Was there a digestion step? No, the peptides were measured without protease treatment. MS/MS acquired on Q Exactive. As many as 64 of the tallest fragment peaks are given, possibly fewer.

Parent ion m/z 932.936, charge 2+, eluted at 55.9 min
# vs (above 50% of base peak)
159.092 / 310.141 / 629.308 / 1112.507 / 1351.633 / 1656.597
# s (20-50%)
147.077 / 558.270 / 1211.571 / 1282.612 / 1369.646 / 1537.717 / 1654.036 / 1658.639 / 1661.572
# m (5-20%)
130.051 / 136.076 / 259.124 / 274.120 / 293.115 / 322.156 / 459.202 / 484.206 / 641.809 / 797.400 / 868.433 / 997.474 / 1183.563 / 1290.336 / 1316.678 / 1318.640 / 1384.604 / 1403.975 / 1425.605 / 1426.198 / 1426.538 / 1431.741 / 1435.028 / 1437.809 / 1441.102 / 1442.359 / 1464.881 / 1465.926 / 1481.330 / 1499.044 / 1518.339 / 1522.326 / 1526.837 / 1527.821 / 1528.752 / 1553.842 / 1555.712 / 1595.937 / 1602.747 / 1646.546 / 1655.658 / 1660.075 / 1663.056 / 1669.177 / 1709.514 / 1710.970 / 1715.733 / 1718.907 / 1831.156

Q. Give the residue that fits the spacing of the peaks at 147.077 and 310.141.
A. The observed gap, 163.064, agrees with the residue mass of tyrosine (Y), 163.063.

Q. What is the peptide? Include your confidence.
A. SSFHVAPAAEDVASWYQ
Probability correct: 99%

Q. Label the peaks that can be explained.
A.
mz,ion
147.077,y1
310.141,y2
459.202,b4
558.270,b5
629.308,b6
797.400,b8
868.433,b9
997.474,b10
1112.507,b11
1211.571,b12
1282.612,b13
641.809,b13 2+
1369.646,b14
1555.712,b15
130.051,y1-NH3
293.115,y2-NH3
1351.633,b14-H2O
1537.717,b15-H2O
274.120,int(SW)
484.206,int(PAAED)
136.076,Imm-Y
159.092,Imm-W